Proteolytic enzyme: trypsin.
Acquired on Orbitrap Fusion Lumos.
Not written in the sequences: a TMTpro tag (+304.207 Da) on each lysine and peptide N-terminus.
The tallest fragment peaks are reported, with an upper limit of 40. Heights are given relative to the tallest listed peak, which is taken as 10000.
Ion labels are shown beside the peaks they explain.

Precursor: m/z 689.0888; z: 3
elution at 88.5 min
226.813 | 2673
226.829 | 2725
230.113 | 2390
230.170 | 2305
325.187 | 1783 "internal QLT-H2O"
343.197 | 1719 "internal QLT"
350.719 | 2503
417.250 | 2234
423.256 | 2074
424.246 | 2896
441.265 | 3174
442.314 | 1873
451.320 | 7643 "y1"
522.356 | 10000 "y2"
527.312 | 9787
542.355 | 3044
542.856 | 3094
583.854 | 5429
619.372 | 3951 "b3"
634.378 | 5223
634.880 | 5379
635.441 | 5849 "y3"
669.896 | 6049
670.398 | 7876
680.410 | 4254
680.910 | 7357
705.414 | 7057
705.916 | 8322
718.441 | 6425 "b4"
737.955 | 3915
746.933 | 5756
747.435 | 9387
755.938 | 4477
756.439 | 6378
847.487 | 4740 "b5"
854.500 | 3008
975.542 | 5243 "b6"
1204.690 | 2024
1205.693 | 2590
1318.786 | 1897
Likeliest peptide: NLSVEQLTQLIAK (99%)
Elemental formula: C80[13C]14H163N19[15N]4O27; Explained intensity: 26%; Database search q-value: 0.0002; Precursor neutral mass: 2064.245 Da